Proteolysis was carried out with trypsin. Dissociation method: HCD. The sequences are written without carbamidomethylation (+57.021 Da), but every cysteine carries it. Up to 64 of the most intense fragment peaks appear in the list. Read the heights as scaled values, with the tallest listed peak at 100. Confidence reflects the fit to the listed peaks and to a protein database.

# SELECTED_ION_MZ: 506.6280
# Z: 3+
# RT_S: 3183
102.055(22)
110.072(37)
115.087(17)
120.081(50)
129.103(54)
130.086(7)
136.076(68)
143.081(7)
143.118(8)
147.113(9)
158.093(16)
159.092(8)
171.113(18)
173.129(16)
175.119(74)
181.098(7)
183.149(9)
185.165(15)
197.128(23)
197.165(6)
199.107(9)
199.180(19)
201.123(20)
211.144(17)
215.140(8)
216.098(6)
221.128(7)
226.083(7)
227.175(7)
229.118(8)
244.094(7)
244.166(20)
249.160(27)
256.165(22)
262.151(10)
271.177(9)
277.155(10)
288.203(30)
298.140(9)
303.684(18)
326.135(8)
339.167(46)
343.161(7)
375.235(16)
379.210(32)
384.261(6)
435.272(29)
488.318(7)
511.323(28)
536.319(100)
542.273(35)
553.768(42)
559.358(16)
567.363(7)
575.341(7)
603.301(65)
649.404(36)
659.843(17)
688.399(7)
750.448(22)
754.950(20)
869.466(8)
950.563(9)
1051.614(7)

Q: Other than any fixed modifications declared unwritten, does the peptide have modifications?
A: No, there is none to report.

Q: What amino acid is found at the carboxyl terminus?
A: Arginine (R)

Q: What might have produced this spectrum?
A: KIAALENELTFLR
Estimated confidence: confident

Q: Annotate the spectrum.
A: 175.119: y1, 288.203: y2, 435.272: y3, 536.319: y4, 649.404: y5, 384.261: b4, 869.466: b8, 158.093: y1-NH3, 271.177: y2-NH3, 102.055: immonium E, 120.081: immonium F
Looks chimeric with: AAILPTSIFLTNKK [z=3] - 143.081: b2, 147.113: y1, 256.165: b3, 750.448: y6, 950.563: y8, 1051.614: y9